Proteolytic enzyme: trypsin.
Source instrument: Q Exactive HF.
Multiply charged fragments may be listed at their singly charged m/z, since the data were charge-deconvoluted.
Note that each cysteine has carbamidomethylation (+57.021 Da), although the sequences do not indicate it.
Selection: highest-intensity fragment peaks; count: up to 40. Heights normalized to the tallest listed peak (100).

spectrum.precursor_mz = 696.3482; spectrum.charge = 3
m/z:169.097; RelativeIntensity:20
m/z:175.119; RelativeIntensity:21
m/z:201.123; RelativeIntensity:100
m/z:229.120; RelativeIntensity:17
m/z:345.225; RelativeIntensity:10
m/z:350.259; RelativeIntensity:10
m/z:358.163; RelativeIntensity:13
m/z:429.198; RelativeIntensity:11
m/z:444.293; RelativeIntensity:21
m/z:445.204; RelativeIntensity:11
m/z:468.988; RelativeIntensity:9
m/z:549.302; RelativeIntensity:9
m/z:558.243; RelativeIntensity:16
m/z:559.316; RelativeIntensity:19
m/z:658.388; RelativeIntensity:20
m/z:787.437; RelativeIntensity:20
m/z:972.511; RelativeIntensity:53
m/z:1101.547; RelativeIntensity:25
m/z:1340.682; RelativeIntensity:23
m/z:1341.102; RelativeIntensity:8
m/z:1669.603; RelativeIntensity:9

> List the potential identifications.
DIEAELPAFEGQEVDVAVR - almost certain

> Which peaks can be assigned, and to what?
int. PA 169.10, y1 175.12, a2 201.12, b2 229.12, y3 345.23, b3 358.16, b4 429.20, y4 444.29, b5 558.24, y5 559.32, y6 658.39, y7 787.44, y9 972.51, y10 1101.55

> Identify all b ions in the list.
b2, b3, b4 and b5.

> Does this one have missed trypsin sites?
The peptide contains none.

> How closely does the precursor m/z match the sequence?
+0.4 ppm, based on a calculated m/z of 696.3479.